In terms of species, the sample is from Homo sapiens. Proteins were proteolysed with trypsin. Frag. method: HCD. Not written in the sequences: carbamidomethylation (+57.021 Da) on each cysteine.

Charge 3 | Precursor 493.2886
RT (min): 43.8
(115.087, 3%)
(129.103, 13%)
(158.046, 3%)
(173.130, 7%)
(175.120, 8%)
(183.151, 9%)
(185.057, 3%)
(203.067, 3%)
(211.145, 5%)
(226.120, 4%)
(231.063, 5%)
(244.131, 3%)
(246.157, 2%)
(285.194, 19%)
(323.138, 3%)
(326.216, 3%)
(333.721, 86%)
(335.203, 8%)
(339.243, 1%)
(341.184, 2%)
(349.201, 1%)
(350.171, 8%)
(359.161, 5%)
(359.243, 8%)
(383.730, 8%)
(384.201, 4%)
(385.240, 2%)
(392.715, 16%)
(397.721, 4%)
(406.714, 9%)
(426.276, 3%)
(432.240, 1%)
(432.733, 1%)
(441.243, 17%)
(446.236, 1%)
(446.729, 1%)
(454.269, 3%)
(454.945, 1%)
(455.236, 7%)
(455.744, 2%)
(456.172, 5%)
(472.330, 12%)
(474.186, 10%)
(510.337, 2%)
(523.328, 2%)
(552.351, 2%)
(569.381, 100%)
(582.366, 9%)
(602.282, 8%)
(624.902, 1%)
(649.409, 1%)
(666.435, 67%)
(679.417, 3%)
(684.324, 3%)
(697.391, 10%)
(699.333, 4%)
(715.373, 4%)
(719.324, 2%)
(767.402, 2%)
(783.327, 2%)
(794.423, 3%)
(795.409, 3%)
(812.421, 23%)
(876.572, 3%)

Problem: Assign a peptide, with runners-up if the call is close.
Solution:
- N(deam)DKDKPLPPLLAR	99%

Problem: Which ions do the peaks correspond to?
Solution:
m/z 569.381: y5
m/z 333.721: y6^2
m/z 666.435: y6
m/z 812.421: b7
m/z 285.194: y5^2
m/z 472.330: y4
m/z 474.186: b4
m/z 406.714: b7^2
m/z 183.151: internal PL-CO
m/z 602.282: b5
m/z 359.243: y3
m/z 350.171: b6^2
m/z 175.120: y1
m/z 455.236: b8^2
m/z 211.145: internal PL
m/z 456.172: b4-H2O
m/z 359.161: b3
m/z 231.063: b2
m/z 699.333: b6
m/z 876.572: y8
m/z 454.269: internal DKPL
m/z 244.131: internal DK
m/z 203.067: a2
m/z 552.351: y5-NH3
m/z 246.157: y2
m/z 341.184: internal DKP
m/z 649.409: y6-NH3
m/z 446.236: b8-H2O^2
m/z 446.729: b8-NH3^2
m/z 339.243: internal KPL
m/z 454.945: y12^3